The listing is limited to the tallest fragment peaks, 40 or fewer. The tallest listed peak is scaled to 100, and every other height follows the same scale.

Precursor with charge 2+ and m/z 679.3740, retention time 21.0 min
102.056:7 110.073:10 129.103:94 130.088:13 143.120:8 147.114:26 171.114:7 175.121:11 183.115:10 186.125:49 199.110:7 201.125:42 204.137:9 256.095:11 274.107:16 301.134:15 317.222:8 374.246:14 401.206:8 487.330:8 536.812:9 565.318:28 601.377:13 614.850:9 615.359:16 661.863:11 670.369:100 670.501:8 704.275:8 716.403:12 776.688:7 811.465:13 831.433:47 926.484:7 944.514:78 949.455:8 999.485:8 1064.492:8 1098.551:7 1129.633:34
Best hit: EVGKLN(+0.98)DNLGGIK
Confidence in the match: almost certain, 98%
Alternatives: none in contention
Modified residues: deamidation on N6; Calculated monoisotopic mass: 1356.7249 Da; Error: +6.3 ppm; Matched intensity: 77%; Backbone bonds with an ion: 12 of 12; Observed mass: 1356.733 Da
Marked peaks: 670.37 is precursor-H2O^2, 129.10 is y1-H2O, 944.51 is y9, 186.13 is internal-GK, 831.43 is y8, 201.13 is a2, 1129.63 is y11, 565.32 is y11^2, 147.11 is y1, 374.25 is y4, 601.38 is y6, 130.09 is y1-NH3, 716.40 is y7, 614.85 is y12^2, 536.81 is y10^2, 487.33 is y5, 143.12 is internal-LG-CO, 317.22 is y3, 926.48 is y9-H2O, 171.11 is internal-LG, 102.06 is a1, 1098.55 is b11

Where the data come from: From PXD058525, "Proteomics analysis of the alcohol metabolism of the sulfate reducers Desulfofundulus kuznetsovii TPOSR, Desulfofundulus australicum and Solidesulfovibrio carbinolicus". Experimental condition: material: cells; genotype: wild type; treatment: electron donor: methanol; dose: 20 mM; medium: sulfate basal medium with cobalt and vitamin B12; time: mid-exponential phase. Protein cleavage by trypsin. Mass spectrometer Orbitrap Exploris 480, fragmentation HCD.